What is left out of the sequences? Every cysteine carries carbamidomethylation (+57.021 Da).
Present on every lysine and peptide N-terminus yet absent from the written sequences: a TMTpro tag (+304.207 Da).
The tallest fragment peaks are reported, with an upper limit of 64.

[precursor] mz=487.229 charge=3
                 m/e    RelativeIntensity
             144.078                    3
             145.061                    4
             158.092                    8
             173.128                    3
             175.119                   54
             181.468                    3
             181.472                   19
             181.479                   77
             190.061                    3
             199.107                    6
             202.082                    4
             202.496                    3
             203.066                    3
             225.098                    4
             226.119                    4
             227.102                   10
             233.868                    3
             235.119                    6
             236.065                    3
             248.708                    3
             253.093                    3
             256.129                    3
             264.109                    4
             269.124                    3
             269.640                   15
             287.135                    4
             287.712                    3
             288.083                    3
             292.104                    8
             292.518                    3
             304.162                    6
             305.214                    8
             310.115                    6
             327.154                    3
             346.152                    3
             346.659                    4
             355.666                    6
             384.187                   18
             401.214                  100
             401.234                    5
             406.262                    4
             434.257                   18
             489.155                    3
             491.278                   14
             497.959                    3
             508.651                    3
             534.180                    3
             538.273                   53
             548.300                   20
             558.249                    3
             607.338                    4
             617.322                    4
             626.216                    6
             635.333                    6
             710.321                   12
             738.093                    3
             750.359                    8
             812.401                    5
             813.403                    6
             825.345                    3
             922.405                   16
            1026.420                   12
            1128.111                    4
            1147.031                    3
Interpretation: EGGSDGDHPER
Chance of being right: 99%
Alternative assignments: none
Modified residues: only the fixed ones | Formula: C52[13C]7H91N17[15N]2O24 | Calculated mass: 1458.6660 Da | Share of listed intensity explained: 69% | Bond coverage: 10 of 10 | Protein: 17S U2 SnRNP complex component HTATSF1 (Htatsf1, Q8BGC0) | Protein positions: 452-462 | Organism: Mus musculus | Observed mass: 1458.665 Da
Fragment assignments:
145.061,internal GS
158.092,y_1-NH3
175.119,y_1
199.107,internal PE-CO
202.082,internal GGS
203.066,internal SD
225.098,internal DH-CO
227.102,internal PE
235.119,internal HP
253.093,internal DH
269.640,y_4++
287.135,y_2-NH3
288.083,internal DGD
304.162,y_2
305.214,cleaved tag
310.115,internal GDH
327.154,y_5++
346.659,y_6-H2O++
355.666,y_6++
384.187,y_3-NH3
401.214,y_3
406.262,a_1
434.257,b_1
491.278,b_2
538.273,y_4
548.300,b_3
607.338,a_4
617.322,b_4-H2O
635.333,b_4
710.321,y_6
750.359,b_5
825.345,y_7
922.405,b_7
1026.420,y_10

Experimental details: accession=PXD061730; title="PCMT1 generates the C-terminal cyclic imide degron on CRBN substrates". The study covers Homo sapiens and Mus musculus. Proteolysis: trypsin. The mass spectrometer used was Orbitrap Eclipse, with HCD as the fragmentation method.